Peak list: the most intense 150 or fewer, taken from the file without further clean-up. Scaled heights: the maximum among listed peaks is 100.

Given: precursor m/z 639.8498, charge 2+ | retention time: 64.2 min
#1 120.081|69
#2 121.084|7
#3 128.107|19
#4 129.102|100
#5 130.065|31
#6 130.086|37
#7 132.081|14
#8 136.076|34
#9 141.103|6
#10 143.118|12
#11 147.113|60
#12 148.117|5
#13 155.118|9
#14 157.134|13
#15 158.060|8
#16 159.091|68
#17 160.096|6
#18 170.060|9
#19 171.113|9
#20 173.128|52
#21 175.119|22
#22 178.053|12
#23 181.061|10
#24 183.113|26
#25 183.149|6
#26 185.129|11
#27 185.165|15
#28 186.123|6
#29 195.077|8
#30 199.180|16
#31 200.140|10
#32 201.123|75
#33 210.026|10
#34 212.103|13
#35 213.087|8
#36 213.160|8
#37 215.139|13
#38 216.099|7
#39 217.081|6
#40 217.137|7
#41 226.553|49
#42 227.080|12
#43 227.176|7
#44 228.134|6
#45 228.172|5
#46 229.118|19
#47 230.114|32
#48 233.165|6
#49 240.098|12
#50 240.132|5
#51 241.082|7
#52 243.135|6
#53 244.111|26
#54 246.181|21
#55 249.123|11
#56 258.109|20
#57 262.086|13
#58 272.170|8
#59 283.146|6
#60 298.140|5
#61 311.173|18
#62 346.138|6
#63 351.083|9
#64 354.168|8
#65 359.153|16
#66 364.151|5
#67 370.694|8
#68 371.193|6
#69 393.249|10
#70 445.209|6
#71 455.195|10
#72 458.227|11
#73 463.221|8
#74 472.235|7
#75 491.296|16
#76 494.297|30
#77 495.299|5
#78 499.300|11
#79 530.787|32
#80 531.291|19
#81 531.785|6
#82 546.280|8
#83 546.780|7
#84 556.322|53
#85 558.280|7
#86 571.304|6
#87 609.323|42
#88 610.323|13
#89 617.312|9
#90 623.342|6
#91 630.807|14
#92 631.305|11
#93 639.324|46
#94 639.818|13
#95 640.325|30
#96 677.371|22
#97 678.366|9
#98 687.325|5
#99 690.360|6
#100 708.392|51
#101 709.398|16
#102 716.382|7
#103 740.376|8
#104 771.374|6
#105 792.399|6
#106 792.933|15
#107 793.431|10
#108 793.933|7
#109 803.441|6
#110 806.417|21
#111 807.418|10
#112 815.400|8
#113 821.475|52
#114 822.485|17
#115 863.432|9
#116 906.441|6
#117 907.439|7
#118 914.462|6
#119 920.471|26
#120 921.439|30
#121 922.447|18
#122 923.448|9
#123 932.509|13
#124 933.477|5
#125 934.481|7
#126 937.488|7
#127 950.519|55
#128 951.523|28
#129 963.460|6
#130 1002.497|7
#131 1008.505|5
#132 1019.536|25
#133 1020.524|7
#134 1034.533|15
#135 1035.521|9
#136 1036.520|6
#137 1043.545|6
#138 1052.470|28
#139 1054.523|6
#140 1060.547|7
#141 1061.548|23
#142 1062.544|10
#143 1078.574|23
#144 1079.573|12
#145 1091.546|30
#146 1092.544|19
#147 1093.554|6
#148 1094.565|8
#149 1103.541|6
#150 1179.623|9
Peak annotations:
m/z 147.113: y1 +K
m/z 246.181: y2 +V
m/z 393.249: y3 +F
m/z 494.297: y4 +T
m/z 609.323: y5 +D
m/z 708.392: y6 +V
m/z 821.475: y7 +I
m/z 950.519: y8 +E
m/z 1078.574: y9 +Q
m/z 1179.623: y10 +T
m/z 201.123: b2 +VT
m/z 458.227: b4 +QE
m/z 571.304: b5 +I
m/z 129.102: y1-H2O
m/z 130.086: y1-NH3
m/z 228.172: y2-H2O
m/z 932.509: y8-H2O
m/z 1061.548: y9-NH3
m/z 530.787: y9-H2O++
m/z 183.113: b2-H2O
m/z 311.173: b3-H2O
m/z 173.128: a2
m/z 346.138: internal-DTF-H2O
m/z 359.153: internal-TQE
m/z 364.151: internal-DTF
m/z 371.193: internal-QEI
m/z 463.221: internal-VDTF
m/z 120.081: Imm-F
m/z 121.084: Imm-F 13C
m/z 148.117: y1 13C
m/z 495.299: y4 13C
m/z 531.291: y9-H2O++ 13C
m/z 610.323: y5 13C
m/z 709.398: y6 13C
m/z 822.485: y7 13C
m/z 951.523: y8 13C
m/z 1062.544: y9-NH3 13C
m/z 1079.573: y9 13C
Proposed peptide: VTQEIVDTFVK
Chance of being right: 65%
Other contenders: VTQELVDTFVK (confidence 30%)
Precursor neutral mass: 1277.685 Da

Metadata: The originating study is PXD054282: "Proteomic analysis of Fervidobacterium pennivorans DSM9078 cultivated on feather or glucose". Derived from Fervidobacterium pennivorans DSM 9078. Sample details: strain: DSM 9078; genome: CP003260. The enzyme used for digestion was trypsin. Instrument: Orbitrap Exploris 480.